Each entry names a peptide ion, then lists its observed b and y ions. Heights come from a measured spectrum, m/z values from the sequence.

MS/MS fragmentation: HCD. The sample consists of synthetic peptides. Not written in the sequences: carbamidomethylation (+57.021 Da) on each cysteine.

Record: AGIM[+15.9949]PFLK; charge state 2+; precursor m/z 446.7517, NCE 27
* 129.066 <110> = b2
* 147.113 <160> = y1
* 242.150 <280> = b3
* 260.197 <130> = y2
* 326.180 <120> = y5 2+
* 382.722 <270> = y6 2+
* 389.185 <160> = b4
* 407.265 <70> = y3
* 411.233 <80> = y7 2+
* 504.318 <999> = y4
* 651.353 <909> = y5
* 746.391 <30> = b7
* 764.438 <170> = y6
* 821.459 <290> = y7

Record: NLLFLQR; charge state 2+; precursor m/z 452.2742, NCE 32
* 175.119 <160> = y1
* 228.134 <240> = b2
* 303.178 <70> = y2
* 341.218 <120> = b3
* 416.262 <200> = y3
* 563.330 <759> = y4
* 676.414 <999> = y5
* 789.498 <30> = y6

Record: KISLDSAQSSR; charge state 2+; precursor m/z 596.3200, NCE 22
* 175.119 <30> = y1
* 242.186 <280> = b2
* 262.151 <20> = y2
* 329.218 <60> = b3
* 349.183 <50> = y3
* 442.302 <90> = b4
* 477.242 <40> = y4
* 532.273 <90> = y10 2+
* 548.279 <50> = y5
* 557.329 <240> = b5
* 635.311 <360> = y6
* 644.361 <20> = b6
* 715.398 <20> = b7
* 750.338 <230> = y7
* 843.457 <40> = b8
* 863.422 <120> = y8
* 950.454 <999> = y9
* 1017.521 <20> = b10
* 1063.538 <420> = y10

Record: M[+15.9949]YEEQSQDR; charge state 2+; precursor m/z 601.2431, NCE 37
* 175.119 <400> = y1
* 311.106 <240> = b2
* 440.149 <180> = b3
* 505.237 <430> = y4
* 633.295 <310> = y5
* 762.338 <749> = y6
* 891.380 <999> = y7
* 1054.444 <400> = y8

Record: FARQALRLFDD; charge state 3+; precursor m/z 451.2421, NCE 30
* 134.045 <300> = y1
* 219.113 <20> = b2
* 249.072 <110> = y2
* 252.140 <20> = b4 2+
* 287.658 <10> = b5 2+
* 375.214 <40> = b3
* 422.251 <290> = b7 2+
* 478.793 <170> = b8 2+
* 503.272 <20> = b4
* 552.327 <280> = b9 2+
* 567.307 <80> = y9 2+
* 602.825 <230> = y10 2+
* 609.841 <999> = b10 2+
* 665.325 <60> = y5
* 687.394 <20> = b6
* 778.409 <30> = y6

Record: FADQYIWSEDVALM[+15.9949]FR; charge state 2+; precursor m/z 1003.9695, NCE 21
* 175.119 <40> = y1
* 219.113 <20> = b2
* 322.187 <150> = y2
* 334.140 <70> = b3
* 462.198 <130> = b4
* 469.223 <250> = y3
* 582.307 <230> = y4
* 625.262 <360> = b5
* 653.344 <360> = y5
* 738.346 <619> = b6
* 752.412 <110> = y6
* 837.403 <30> = y13 2+
* 867.439 <190> = y7
* 894.917 <40> = y14 2+
* 924.425 <330> = b7
* 996.482 <230> = y8
* 1011.457 <80> = b8
* 1083.514 <669> = y9
* 1140.500 <50> = b9
* 1255.527 <50> = b10
* 1269.593 <999> = y10
* 1354.595 <100> = b11
* 1382.677 <320> = y11
* 1425.632 <60> = b12
* 1538.716 <40> = b13
* 1545.741 <70> = y12

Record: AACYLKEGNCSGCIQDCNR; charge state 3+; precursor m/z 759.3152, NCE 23
* 143.081 <107> = b2
* 175.119 <54> = y1
* 289.162 <54> = y2
* 303.112 <410> = b3
* 346.643 <125> = y5 2+
* 403.185 <125> = y6 2+
* 449.193 <161> = y3
* 466.175 <107> = b4
* 483.200 <161> = y7 2+
* 504.234 <36> = b9 2+
* 511.711 <89> = y8 2+
* 555.227 <143> = y9 2+
* 564.219 <500> = y4
* 579.260 <250> = b5
* 584.250 <161> = b10 2+
* 627.766 <71> = b11 2+
* 635.242 <214> = y10 2+
* 656.276 <89> = b12 2+
* 692.278 <999> = y5
* 707.354 <36> = b6
* 720.774 <54> = y12 2+
* 736.292 <357> = b13 2+
* 785.296 <125> = y13 2+
* 792.834 <178> = b14 2+
* 805.362 <428> = y6
* 836.397 <89> = b7
* 849.343 <446> = y14 2+
* 856.863 <161> = b15 2+
* 893.419 <89> = b8
* 905.885 <464> = y15 2+
* 914.377 <54> = b16 2+
* 965.393 <161> = y7
* 987.417 <678> = y16 2+
* 1007.461 <143> = b9
* 1022.414 <375> = y8
* 1067.432 <339> = y17 2+
* 1109.446 <161> = y9
* 1167.492 <71> = b10
* 1254.524 <54> = b11
* 1311.546 <54> = b12
* 1471.576 <54> = b13

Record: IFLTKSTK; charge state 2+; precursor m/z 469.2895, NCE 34
* 147.113 <210> = y1
* 248.160 <70> = y2
* 261.160 <340> = b2
* 335.193 <320> = y3
* 339.213 <60> = y6 2+
* 412.747 <180> = y7 2+
* 463.287 <210> = y4
* 564.335 <490> = y5
* 677.419 <999> = y6
* 690.419 <10> = b6
* 791.466 <10> = b7
* 824.488 <569> = y7

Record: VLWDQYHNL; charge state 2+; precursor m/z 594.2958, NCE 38
* 132.102 <30> = y1
* 213.160 <310> = b2
* 246.145 <150> = y2
* 383.204 <999> = y3
* 546.267 <220> = y4
* 674.326 <110> = y5
* 789.353 <400> = y6
* 975.432 <310> = y7
* 1088.516 <40> = y8

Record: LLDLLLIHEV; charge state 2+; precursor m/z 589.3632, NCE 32
* 227.175 <480> = b2
* 342.202 <979> = b3
* 384.188 <999> = y3
* 455.286 <400> = b4
* 497.272 <280> = y4
* 568.370 <190> = b5
* 610.356 <330> = y5
* 723.440 <310> = y6
* 836.524 <190> = y7
* 951.551 <669> = y8
* 1064.635 <160> = y9

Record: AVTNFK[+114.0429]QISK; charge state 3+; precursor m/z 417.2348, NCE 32
* 147.113 <539> = y1
* 171.113 <509> = b2
* 234.145 <999> = y2
* 272.160 <70> = b3
* 347.229 <370> = y3
* 359.216 <50> = y5 2+
* 432.751 <140> = y6 2+
* 475.287 <490> = y4
* 540.296 <60> = y8 2+
* 717.425 <609> = y5
* 775.410 <50> = b6
* 864.494 <709> = y6
* 978.537 <130> = y7

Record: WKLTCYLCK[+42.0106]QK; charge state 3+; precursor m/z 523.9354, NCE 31
* 147.113 <90> = y1
* 275.171 <60> = y2
* 303.157 <70> = y4 2+
* 315.182 <20> = b2
* 345.176 <20> = b5 2+
* 359.699 <20> = y5 2+
* 428.266 <20> = b3
* 445.277 <200> = y3
* 529.313 <20> = b4
* 605.308 <999> = y4
* 689.344 <170> = b5
* 692.360 <120> = y10 2+
* 718.392 <430> = y5
* 852.407 <160> = b6
* 881.455 <120> = y6
* 965.491 <20> = b7
* 1041.486 <40> = y7
* 1142.533 <50> = y8

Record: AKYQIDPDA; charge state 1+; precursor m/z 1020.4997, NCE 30
* 200.139 <170> = b2
* 302.135 <280> = y3
* 363.203 <160> = b3
* 417.162 <140> = y4
* 491.261 <240> = b4
* 604.345 <330> = b5
* 658.304 <40> = y6
* 719.372 <999> = b6
* 821.368 <40> = y7
* 931.452 <120> = b8